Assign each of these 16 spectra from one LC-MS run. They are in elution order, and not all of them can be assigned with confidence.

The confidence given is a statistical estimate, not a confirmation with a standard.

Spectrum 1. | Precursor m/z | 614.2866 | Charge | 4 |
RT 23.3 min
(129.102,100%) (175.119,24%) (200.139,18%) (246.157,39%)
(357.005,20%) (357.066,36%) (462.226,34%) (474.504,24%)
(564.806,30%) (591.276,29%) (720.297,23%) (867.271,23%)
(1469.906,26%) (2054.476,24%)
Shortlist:
1. KATQVGEKPPKDESAS[+79.9663]EESEAR at M+1	0.25
2. KATQVGEKPPKDES[+79.9663]ASEESEAR at M+1	0.20
3. KAT[+79.9663]QVGEKPPKDESASEESEAR at M+1	0.10
Identified fragments for the leading candidate:
y2 246.16
y4 462.23
y5 591.28
y1 175.12
b2 200.14

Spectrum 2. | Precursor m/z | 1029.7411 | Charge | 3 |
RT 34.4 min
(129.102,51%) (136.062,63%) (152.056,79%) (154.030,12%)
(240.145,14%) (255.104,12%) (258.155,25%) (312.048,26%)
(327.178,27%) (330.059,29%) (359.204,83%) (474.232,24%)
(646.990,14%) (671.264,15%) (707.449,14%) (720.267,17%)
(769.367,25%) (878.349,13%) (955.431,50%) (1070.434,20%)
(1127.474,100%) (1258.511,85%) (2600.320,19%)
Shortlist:
1. RTS[+79.9663]PSEGAM[+15.9949]ANDESAEVMGDGESAHDSPR at M+1	0.75
2. RT[+79.9663]SPSEGAM[+15.9949]ANDESAEVMGDGESAHDSPR at M+1	0.10
Identified fragments for the leading candidate:
y11 1127.47
y12 1258.51
y3 359.20
y9 955.43
b3-H3PO4 327.18
b2 258.16
y7 769.37
y4 474.23
y10 1070.43
b6-H2O 720.27
b2-H2O 240.15
y17-H2O²⁺ 878.35

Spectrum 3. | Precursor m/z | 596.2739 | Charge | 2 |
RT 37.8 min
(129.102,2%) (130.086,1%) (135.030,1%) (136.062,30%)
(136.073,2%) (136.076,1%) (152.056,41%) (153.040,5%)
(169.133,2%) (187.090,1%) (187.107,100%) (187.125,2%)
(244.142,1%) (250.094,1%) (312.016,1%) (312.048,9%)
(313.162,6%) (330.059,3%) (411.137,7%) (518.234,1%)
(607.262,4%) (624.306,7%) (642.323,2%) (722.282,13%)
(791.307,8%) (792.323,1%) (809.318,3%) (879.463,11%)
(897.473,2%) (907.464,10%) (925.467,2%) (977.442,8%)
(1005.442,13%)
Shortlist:
1. SRS[+79.9663]PVDSPVPA	0.95
Identified fragments:
y2 187.11
b6 722.28
b9 1005.44
b9-H3PO4 907.46
a9 977.44
b7-H2O 791.31
b6-H3PO4 624.31
b3 411.14
b3-H3PO4 313.16
b5 607.26
b7 809.32
b2 244.14

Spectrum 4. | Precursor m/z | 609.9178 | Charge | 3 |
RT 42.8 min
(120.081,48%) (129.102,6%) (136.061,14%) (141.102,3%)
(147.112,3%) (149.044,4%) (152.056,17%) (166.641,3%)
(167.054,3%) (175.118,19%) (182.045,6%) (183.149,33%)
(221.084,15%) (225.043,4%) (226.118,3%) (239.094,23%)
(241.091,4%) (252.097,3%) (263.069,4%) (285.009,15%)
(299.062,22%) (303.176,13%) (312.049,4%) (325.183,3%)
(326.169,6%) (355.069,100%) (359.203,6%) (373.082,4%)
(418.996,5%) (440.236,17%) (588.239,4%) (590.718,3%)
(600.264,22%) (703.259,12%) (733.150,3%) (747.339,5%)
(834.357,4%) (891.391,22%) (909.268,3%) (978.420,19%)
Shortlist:
1. PLDM[+15.9949]DDFSGSFC[+57.0215]HQR	0.99
Identified fragments:
imm F 120.08
a2 183.15
y4 600.26
y7 891.39
y1 175.12
y8 978.42
y3 440.24
y2 303.18
b6 703.26
b3 326.17
y5 747.34
y6 834.36
b5 588.24
DM[+15.9949] internal 263.07

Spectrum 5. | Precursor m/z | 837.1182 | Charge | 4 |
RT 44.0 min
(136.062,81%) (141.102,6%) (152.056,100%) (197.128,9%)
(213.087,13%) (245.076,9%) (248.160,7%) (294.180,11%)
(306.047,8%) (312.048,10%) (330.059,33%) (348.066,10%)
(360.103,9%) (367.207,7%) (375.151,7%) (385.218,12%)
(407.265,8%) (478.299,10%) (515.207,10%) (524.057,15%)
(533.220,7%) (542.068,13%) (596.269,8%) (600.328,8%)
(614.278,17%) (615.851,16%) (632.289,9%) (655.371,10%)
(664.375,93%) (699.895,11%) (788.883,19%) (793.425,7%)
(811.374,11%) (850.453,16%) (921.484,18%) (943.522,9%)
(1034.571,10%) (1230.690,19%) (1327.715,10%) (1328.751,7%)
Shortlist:
1. GSETSAVVT[+79.9663]EEDDDDEDAAPPVIAPRPDHTK at M+2	0.80
2. GSETS[+79.9663]AVVTEEDDDDEDAAPPVIAPRPDHTK at M+2	0.05
Identified fragments for the leading candidate:
y12²⁺ 664.38
y11 1230.69
y8 921.48
b7-H2O 614.28
y11²⁺ 615.85
y7 850.45
PD internal 213.09
y3 385.22
y13²⁺ 699.90
y22³⁺ 811.37
PPV internal 294.18
y9 1034.57
PPVIA internal 478.30
y12-H2O²⁺ 655.37
b6-H2O 515.21
ED internal 245.08
PV internal 197.13
b7 632.29
EDD internal 360.10
PPVI internal 407.27
y2 248.16
b6 533.22
y3-H2O 367.21
b4 375.15

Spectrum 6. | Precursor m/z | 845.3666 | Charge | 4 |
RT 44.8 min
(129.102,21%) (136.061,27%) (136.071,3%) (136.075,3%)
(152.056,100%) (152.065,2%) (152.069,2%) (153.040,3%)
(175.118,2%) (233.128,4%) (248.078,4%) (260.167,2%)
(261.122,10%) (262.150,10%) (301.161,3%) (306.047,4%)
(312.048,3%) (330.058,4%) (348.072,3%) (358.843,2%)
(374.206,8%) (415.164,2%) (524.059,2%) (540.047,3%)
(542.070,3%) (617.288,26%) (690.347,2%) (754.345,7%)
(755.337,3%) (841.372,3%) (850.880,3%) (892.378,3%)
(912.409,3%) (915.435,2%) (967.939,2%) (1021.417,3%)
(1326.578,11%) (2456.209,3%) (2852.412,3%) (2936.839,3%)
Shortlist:
1. GSRPMS[+79.9663]MYETGSGQKPYLPMGEASHPEESR at M+2	0.75
Identified fragments:
y5 617.29
y12 1326.58
y2 262.15
PYL internal 374.21
y6 754.35
y8 912.41
y7 841.37
b3 301.16
imm Y 136.08
b9-H3PO4 1021.42
b8-H3PO4 892.38
PMGE internal 415.16
y1 175.12

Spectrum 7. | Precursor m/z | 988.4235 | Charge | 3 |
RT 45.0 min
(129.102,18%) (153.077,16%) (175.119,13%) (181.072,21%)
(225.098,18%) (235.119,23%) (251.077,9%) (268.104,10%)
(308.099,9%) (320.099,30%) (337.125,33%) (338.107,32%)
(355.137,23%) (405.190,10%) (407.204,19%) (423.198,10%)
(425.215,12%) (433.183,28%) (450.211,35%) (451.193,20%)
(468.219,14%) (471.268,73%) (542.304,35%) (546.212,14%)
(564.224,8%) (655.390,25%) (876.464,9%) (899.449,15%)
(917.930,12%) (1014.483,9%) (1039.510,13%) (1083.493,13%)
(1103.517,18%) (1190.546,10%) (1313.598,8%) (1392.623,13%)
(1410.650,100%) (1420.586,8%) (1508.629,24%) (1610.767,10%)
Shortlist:
1. EMPHS[+79.9663]PSGPESVVKDDSPAANDLEM[+15.9949]AR at M+1	0.50
2. EMPHSPS[+79.9663]GPESVVKDDSPAANDLEM[+15.9949]AR at M+1	0.05
Identified fragments for the leading candidate:
y10 1103.52
y8²⁺ 468.22
y10-CH4SO 1039.51
y1 175.12
y11 1190.55
y13 1420.59
b5-H3PO4 564.22

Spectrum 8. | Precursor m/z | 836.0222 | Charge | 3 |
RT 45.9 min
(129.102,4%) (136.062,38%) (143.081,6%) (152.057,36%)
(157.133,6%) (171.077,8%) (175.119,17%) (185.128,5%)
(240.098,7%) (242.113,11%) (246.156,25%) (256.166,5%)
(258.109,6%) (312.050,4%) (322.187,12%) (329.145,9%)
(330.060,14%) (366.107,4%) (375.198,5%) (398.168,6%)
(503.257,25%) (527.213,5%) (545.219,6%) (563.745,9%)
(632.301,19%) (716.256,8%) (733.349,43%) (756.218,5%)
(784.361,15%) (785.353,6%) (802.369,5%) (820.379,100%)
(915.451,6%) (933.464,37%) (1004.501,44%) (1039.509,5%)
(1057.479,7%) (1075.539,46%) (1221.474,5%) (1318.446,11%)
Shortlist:
1. ASTSSEGSNS[+79.9663]TDNIAALSTEQEAR	0.20
2. ASTSSEGS[+79.9663]NSTDNIAALSTEQEAR	0.15
3. ASTS[+79.9663]SEGSNSTDNIAALSTEQEAR	0.15
4. AS[+79.9663]TSSEGSNSTDNIAALSTEQEAR	0.10
Identified fragments for the leading candidate:
y7 820.38
y10 1075.54
y9 1004.50
y6 733.35
y8 933.46
y4 503.26
y2 246.16
y5 632.30
y1 175.12
b3-H2O 242.11
b13 1318.45
b4-H2O 329.15
EQ-H2O internal 240.10
EQ internal 258.11
IA-CO internal 157.13
b6-H2O 545.22
y8-H2O 915.45
AA internal 143.08
IA internal 185.13
IAA internal 256.17
y3 375.20
y7-H2O 802.37

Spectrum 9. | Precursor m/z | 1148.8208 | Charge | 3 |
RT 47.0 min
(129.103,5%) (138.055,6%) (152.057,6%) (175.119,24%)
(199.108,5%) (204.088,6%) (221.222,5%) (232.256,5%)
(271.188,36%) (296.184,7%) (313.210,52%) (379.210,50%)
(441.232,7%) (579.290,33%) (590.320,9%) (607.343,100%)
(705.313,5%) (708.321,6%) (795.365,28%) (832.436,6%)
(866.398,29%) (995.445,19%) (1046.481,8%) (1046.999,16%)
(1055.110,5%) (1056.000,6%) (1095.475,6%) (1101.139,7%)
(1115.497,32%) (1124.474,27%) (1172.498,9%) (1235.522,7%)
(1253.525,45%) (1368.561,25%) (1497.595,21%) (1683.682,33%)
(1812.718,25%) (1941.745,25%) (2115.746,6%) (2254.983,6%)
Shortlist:
1. RRPGAS[+79.9663]PTGETPTIEEGEEDEEEASEAEGFR at M+2	0.90
Identified fragments:
b6-H3PO4 607.34
b2 313.21
y3 379.21
y11 1253.53
y15 1683.68
y5 579.29
precursor-H3PO4³⁺ 1115.50
y8 866.40
y7 795.37
y10 1124.47
y12 1368.56
y16 1812.72
y17 1941.75
y1 175.12
y13 1497.60
y9 995.45
b20-H3PO4²⁺ 1046.48
b2-NH3 296.18
y11-H2O 1235.52
PTIE internal 441.23
y6 708.32
b20²⁺ 1095.48
b6 705.31
PT internal 199.11

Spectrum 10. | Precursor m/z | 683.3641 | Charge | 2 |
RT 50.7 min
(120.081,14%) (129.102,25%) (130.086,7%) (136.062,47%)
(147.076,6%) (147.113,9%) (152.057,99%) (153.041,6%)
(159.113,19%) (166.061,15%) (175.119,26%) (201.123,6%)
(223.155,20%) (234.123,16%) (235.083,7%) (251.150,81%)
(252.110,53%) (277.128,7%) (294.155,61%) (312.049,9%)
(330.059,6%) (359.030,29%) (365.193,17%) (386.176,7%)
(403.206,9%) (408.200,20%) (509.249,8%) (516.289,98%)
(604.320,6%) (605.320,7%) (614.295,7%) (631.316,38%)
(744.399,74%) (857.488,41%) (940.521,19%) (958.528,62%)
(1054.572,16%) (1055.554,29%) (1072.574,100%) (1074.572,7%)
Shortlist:
1. [+43.0058]-LHNTIIDINNR	0.85
Identified fragments:
y9 1072.57
y4 516.29
y6 744.40
y8 958.53
b2 294.16
HN internal 252.11
y7 857.49
y5 631.32
y9-NH3 1055.55
y1 175.12
a1 129.10
b3 408.20
y8-H2O 940.52
y9-H2O 1054.57
y3 403.21
b4 509.25
y3-NH3 386.18
y10²⁺ 605.32
y5-NH3 614.30
b5-H2O 604.32

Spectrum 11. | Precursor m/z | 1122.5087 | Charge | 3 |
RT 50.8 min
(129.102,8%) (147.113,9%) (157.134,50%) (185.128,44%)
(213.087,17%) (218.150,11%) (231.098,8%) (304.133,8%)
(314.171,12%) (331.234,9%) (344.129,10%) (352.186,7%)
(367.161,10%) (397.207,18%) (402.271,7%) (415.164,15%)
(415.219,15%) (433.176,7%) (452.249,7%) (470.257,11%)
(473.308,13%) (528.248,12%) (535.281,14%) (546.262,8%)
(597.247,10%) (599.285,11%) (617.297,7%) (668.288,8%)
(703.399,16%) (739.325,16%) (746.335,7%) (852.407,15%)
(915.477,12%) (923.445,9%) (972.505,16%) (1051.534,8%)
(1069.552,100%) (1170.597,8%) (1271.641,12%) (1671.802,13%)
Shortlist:
1. ALETMAEQTTDVVHS[+79.9663]PSTDTTPGPDTEAALAK at M+1	0.75
2. ALETMAEQT[+79.9663]TDVVHSPSTDTTPGPDTEAALAK at M+1	0.10
3. ALETMAEQTT[+79.9663]DVVHSPSTDTTPGPDTEAALAK at M+1	0.10
Identified fragments for the leading candidate:
y11 1069.55
a2 157.13
b2 185.13
b4-H2O 397.21
PD internal 213.09
y10 972.51
y7 703.40
b4 415.22
y11²⁺ 535.28
y17 1671.80
y5 473.31
y13 1271.64
b3 314.17
y9 915.48
b5-H2O 528.25
y2 218.15
b6-H2O 599.29
PGPDTE internal 597.25
PGPD internal 367.16
y1 147.11
y3 331.23
TMA internal 304.13
y12 1170.60
y1-H2O 129.10
ET internal 231.10
y11-H2O 1051.53
b5 546.26
b6 617.30
y4 402.27
ETMA internal 433.18
b7 746.34

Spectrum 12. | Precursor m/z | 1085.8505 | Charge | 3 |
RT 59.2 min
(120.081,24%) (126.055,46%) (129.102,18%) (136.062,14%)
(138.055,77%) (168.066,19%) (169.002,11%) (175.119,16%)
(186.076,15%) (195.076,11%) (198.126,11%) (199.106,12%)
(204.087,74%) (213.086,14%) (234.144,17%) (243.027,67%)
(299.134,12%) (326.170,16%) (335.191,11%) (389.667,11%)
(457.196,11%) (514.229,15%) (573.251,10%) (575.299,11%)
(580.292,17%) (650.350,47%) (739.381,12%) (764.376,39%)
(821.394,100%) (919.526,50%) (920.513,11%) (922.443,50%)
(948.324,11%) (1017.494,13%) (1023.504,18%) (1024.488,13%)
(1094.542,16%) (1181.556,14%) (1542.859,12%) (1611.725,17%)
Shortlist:
1. VGLPS[+79.9663]PSSLVPGGSSQLSGNGNSATTGPSGSTTSK at M+2	0.45
2. VGLPS[+79.9663]PSSLVPGGSSQLSGN[+0.9840]GNSATTGPSGSTTSK at M+1	0.15
3. VGLPSPSS[+79.9663]LVPGGSSQLSGNGNSATTGPSGSTTSK at M+2	0.15
4. VGLPSPS[+79.9663]SLVPGGSSQLSGNGNSATTGPSGSTTSK at M+2	0.10
Identified fragments for the leading candidate:
y9 821.39
y10 922.44
b10-H3PO4 919.53
y8 764.38
y11 1023.50
a2 129.10
y2 234.14
y6 580.29
y12 1094.54
y13 1181.56
b10 1017.49
PGGS internal 299.13
y3 335.19

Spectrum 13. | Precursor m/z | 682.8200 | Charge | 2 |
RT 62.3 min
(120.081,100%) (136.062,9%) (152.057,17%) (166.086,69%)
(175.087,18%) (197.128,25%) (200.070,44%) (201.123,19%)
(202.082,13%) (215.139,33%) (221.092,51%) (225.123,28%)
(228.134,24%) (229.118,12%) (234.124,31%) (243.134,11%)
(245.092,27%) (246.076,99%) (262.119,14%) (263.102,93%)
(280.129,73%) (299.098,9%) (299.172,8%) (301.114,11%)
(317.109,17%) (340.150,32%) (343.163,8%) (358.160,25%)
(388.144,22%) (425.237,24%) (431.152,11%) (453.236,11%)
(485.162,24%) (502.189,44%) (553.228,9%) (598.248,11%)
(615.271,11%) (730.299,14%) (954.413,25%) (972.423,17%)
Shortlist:
1. ELDINSDNAINF	0.90
Identified fragments:
imm F 120.08
y2-NH3 263.10
y2 280.13
y1 166.09
a2 215.14
b3-H2O 340.15
b2-H2O 225.12
b3 358.16
b9-H2O 954.41
IN internal 228.13
SDNA internal 388.14
LD-CO internal 201.12
b9 972.42
NSD internal 317.11
y2-H2O 262.12
NS internal 202.08
LD internal 229.12
b2 243.13
DNA internal 301.11
b4-H2O 453.24
NSDN internal 431.15
NSD-H2O internal 299.10
NAI internal 299.17
DIN internal 343.16

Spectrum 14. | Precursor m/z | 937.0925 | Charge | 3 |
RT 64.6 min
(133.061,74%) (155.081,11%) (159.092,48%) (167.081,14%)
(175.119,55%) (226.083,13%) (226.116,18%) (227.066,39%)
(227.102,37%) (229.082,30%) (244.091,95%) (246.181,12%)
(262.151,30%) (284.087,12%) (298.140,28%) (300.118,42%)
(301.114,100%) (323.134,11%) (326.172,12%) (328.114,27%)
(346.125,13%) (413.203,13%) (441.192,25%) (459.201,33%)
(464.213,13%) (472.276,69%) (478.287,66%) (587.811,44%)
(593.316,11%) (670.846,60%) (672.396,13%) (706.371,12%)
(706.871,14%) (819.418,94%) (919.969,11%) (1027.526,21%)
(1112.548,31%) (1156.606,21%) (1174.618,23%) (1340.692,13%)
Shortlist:
1. DQGWGNSQSLPEAPS[+79.9663]PELLEDFRR at M+1	0.90
Identified fragments:
b3 301.11
b2 244.09
y14-H3PO4²⁺ 819.42
y3 478.29
y11-H3PO4²⁺ 670.85
y1 175.12
imm W 159.09
y9²⁺ 587.81
b2-NH3 227.07
PE internal 227.10
y20-H3PO4²⁺ 1112.55
PEA internal 298.14
y9 1174.62
y9-H2O 1156.61
y12-H3PO4²⁺ isotope 706.87
y11-H3PO4 1340.69
b2-H2O 226.08
y12-H3PO4²⁺ 706.37
b3-NH3 284.09
y4 593.32

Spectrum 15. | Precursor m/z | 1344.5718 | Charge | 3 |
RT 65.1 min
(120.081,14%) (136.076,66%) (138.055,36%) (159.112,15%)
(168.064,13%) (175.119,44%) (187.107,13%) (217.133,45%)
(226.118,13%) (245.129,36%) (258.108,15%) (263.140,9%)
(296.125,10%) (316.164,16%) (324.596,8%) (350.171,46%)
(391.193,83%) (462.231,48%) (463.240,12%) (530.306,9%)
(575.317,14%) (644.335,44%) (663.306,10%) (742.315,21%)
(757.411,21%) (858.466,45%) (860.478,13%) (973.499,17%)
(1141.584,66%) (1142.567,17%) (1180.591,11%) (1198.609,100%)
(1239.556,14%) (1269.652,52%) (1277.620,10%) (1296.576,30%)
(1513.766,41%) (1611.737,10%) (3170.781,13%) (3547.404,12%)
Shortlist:
1. SVYLQEFQDKGDAEDGDEYDDPFAGPADTIS[+79.9663]LASER at M+1	0.90
Identified fragments:
y12-H3PO4 1198.61
y3 391.19
imm Y 136.08
y11-H3PO4 1141.58
y13-H3PO4 1269.65
y4 462.23
b3 350.17
PF-CO internal 217.13
y8-H3PO4 858.47
y6-H3PO4 644.34
y1 175.12
y15-H3PO4 1513.77
PF internal 245.13
y12 1296.58
y6 742.32
y7-H3PO4 757.41
y9-H3PO4 973.50
PFA internal 316.16
a2 159.11
QE internal 258.11
y11 1239.56
imm F 120.08
y5 575.32
b2 187.11
AGP internal 226.12
y15 1611.74
b11-H2O 1277.62
VY internal 263.14

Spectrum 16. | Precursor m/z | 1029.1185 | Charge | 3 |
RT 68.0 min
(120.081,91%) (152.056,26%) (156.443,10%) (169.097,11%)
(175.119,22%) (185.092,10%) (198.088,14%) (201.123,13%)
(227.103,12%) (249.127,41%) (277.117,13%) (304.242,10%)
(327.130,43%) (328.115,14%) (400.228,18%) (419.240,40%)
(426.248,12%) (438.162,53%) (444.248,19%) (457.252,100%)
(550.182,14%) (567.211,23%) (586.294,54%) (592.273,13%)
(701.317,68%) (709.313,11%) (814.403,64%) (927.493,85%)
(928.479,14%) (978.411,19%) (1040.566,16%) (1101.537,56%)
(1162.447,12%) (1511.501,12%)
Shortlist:
1. VLHDEDAS[+79.9663]ETLS[+79.9663]LEEDTILLDEGPQR at M+1	0.45
2. VLHDEDAS[+79.9663]ET[+79.9663]LSLEEDTILLDEGPQR at M+1	0.15
3. VLHDEDASET[+79.9663]LS[+79.9663]LEEDTILLDEGPQR at M+1	0.10
4. VLHDEDAS[+79.9663]ETLSLEEDT[+79.9663]ILLDEGPQR at M+1	0.10
Identified fragments for the leading candidate:
y4 457.25
y8 927.49
y6 701.32
y7 814.40
y5 586.29
y1 175.12
b9-H3PO4 978.41
y3 400.23
y9 1040.57
b6 709.31

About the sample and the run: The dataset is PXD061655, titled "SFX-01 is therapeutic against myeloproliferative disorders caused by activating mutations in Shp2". Derived from Mus musculus. Conditions of this sample: material: CD11b+ myeloid bone marrow cells; genotype: Ptpn11 D61G heterozygous; time: 2 h; medium: serum-free medium; extract: TiO2-enriched phosphopeptides. Protein cleavage by trypsin. The data come from Q Exactive.